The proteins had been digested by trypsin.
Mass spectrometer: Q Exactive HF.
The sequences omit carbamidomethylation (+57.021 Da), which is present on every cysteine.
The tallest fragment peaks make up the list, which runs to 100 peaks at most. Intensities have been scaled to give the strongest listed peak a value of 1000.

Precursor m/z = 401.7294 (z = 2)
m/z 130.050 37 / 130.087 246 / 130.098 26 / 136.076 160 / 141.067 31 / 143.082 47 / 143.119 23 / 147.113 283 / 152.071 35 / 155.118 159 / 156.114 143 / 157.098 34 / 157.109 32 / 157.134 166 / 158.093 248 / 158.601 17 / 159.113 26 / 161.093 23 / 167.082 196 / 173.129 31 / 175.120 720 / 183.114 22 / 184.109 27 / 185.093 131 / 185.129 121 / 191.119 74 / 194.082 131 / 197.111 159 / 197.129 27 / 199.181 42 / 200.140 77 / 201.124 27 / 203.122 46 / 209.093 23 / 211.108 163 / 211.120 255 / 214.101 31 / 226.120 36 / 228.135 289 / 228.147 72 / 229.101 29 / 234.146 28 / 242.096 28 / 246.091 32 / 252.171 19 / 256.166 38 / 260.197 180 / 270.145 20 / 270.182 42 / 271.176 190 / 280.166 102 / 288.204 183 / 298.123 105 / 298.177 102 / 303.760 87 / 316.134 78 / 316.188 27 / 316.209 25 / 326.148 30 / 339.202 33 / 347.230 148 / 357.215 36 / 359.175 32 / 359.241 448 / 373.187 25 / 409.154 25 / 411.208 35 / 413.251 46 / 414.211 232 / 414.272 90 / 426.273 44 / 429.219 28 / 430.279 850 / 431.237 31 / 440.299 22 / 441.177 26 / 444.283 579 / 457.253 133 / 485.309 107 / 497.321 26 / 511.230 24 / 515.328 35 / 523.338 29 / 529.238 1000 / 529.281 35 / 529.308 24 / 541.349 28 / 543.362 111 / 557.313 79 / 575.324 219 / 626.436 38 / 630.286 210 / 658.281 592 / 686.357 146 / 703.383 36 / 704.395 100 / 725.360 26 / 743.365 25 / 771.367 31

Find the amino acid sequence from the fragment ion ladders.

Given a precursor m/z of 401.7294 and a charge of 2+, the neutral mass equals 801.444 Da.

For the y series, read from the C-terminus and start from water plus a proton (19.018):
y1 147.113: +128.095 = K
y2 260.197: +113.084 = L/I
y3 347.230: +87.033 = S
y4 444.283: +97.053 = P
y5 575.324: +131.041 = M
y6 703.383: +128.059 = Q
Final y -> MH+: 99.07 = V

b series (read from the N-terminus; start 1.007, a proton):
b2 228.135: +227.128 = possibly A + R, or L/I + N, or Q + V
b3 359.175: +131.040 = M

The peptide comes out as VQMPSIK, calculated mass 801.442 Da. Telling L from I takes more than these masses.

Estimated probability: 0.99
Fragment assignments: 444.28: y4; 228.14: b2; 147.11: y1; 130.09: y1-NH3; 575.32: y5; 260.20: y2; 211.11: b2-NH3; 347.23: y3; 686.36: y6-NH3; 298.12: MPS-H2O internal; 298.18: PSI internal; 280.17: PSI-H2O internal; 557.31: y5-H2O; 316.13: MPS internal; 200.14: a2; 426.27: y4-H2O; 703.38: y6; 359.18: b3; 429.22: MPSI internal
Apparently also in the isolation window: ARADDELAALR, charge 3, m/z 400.88; its peaks: 175.12: y1; 228.15: b2; 288.20: y2; 359.24: y3; 414.21: b4; 430.28: y4; 529.24: b5; 543.36: y5; 658.28: b6; 771.37: b7